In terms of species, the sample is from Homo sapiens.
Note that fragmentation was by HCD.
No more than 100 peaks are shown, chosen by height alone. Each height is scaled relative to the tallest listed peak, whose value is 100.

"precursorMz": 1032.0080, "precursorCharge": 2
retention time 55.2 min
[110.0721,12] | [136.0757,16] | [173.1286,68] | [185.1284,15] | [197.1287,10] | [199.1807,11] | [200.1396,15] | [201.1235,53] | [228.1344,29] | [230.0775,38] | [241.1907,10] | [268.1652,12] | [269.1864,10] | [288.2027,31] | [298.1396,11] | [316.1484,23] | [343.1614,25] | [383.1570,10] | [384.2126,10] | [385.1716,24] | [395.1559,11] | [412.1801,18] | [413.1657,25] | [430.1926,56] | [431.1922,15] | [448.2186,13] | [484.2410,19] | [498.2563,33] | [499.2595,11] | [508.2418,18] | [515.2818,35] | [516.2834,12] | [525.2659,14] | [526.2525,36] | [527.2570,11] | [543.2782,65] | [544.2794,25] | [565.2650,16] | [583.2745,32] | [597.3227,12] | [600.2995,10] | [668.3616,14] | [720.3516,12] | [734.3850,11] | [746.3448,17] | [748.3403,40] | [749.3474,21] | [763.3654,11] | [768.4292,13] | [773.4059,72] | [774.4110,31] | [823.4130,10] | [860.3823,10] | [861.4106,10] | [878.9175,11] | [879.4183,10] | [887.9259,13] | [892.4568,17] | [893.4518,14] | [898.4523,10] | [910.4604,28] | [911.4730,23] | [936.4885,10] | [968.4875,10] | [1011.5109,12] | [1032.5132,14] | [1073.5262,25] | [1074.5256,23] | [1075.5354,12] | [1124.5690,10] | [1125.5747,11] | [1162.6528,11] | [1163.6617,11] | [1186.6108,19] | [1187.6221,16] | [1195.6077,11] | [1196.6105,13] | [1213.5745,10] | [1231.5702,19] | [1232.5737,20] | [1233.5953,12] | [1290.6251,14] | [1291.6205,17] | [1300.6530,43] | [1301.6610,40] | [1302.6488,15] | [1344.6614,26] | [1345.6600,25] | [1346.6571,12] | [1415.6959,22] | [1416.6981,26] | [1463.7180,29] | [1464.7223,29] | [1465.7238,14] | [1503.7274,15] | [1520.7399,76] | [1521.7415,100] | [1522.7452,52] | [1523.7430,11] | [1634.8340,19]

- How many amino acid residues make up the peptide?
  19 residues in total.

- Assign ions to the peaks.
  773.41 = y8; 910.46 = y9 +H; 1073.53 = y10 +Y; 1186.61 = y11 +L; 1300.65 = y12 +N; 1463.72 = y13 +Y; 1520.74 = y14 +G; 201.12 = b2 +SL; 316.15 = b3 +D; 430.19 = b4 +N; 543.28 = b5 +L; 600.30 = b6 +G; 763.37 = b7 +Y; 892.46 = y9-H2O; 298.14 = b3-H2O; 412.18 = b4-H2O; 413.17 = b4-NH3; 525.27 = b5-H2O; 526.25 = b5-NH3; 583.27 = b6-NH3; 860.38 = b8-NH3; 878.92 = b16-NH3++; 173.13 = a2; 515.28 = a5; 185.13 = LA internal; 200.14 = NL-CO internal; 228.13 = NL internal; 230.08 = DN internal; 268.17 = PLG internal; 343.16 = LDN internal; 448.22 = NLGY internal; 484.24 = PLGSE internal; 597.32 = PLGSEL internal; 110.07 = H immonium; 136.08 = Y immonium; 431.19 = b4 isotope; 516.28 = a5 isotope; 527.26 = b5-NH3 isotope; 544.28 = b5 isotope; 774.41 = y8 isotope; 879.42 = b16-NH3++ isotope; 1074.53 = y10 isotope; 1075.54 = y10 2nd isotope; 1187.62 = y11 isotope; 1301.66 = y12 isotope; 1464.72 = y13 isotope; 1465.72 = y13 2nd isotope; 1521.74 = y14 isotope; 1522.75 = y14 2nd isotope; 1523.74 = y14 3rd isotope

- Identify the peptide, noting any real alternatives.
  1) SLDNLGYNLYHPLGSELAS [99%]

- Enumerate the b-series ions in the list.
  b2, b3, b4, b5, b6 and b7.

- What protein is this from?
  Plasmalemma vesicle-associated protein (PLVAP, Q9BX97), residues 249 to 267.